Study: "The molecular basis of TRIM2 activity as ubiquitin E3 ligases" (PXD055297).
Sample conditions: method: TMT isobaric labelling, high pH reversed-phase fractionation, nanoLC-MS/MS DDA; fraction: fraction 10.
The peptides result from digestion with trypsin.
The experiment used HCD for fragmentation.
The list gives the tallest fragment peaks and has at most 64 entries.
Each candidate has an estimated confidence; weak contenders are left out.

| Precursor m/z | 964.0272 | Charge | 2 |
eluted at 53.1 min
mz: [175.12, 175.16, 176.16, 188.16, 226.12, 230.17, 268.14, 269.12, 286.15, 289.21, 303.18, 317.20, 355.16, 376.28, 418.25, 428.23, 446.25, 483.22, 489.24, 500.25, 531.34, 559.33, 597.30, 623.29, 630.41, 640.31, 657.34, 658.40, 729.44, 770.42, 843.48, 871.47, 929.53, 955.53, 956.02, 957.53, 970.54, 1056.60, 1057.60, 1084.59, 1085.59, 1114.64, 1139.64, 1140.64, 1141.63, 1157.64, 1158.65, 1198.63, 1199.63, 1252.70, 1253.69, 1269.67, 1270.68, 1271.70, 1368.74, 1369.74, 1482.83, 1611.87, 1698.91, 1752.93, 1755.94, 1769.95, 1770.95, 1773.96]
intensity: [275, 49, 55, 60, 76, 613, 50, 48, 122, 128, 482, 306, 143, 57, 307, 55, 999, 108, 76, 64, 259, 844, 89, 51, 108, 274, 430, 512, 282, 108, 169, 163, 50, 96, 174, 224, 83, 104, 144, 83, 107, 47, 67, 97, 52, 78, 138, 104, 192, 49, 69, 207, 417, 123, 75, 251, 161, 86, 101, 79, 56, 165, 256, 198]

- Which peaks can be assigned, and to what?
  b2 at 446.25, b3 at 559.33, cleaved tag at 230.17, b4 at 658.40, y2 at 303.18, y6 at 657.34, a2 at 418.25, b1 at 317.20, b5 at 729.44, y1 at 175.12, y6-NH3 at 640.31, a3 at 531.34, b7 at 957.53, y12 at 1269.67, p-NH3++ M+1 at 956.02, b6 at 843.48, y8 at 871.47, int(PAGE) at 355.16, a1 at 289.21, y2-NH3 at 286.15, a4 at 630.41, y7 at 770.42, int(PAGEQ) at 483.22, y10 M+1 at 1085.59, b8 at 1056.60, y11 at 1198.63, p-NH3++ at 955.53, y9 at 970.54, y10 at 1084.59, b15 at 1752.93, b9 at 1157.64, int(PAG) at 226.12, y4 at 489.24, y13 at 1368.74, b10-NH3 at 1253.69, b9-H2O at 1139.64, b2-H2O at 428.23, a7 at 929.53, b10-H2O at 1252.70

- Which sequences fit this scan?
  (tmt)-SELVANNVTLPAGEQR
ID confidence: almost certain, 99%

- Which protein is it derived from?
  Lamina-associated polypeptide 2, isoform alpha (TMPO, P42166, Homo sapiens), residues 18 to 33; the same sequence is also encoded elsewhere (other genes: 1).

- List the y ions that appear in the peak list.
  y1, y2, y4, y6, y7, y8, y9, y10, y11, y12 and y13.

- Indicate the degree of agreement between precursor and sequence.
  The error is +1.3 ppm relative to the theoretical m/z of 964.0259.

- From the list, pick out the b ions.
  b1, b2, b3, b4, b5, b6, b7, b8, b9 and b15.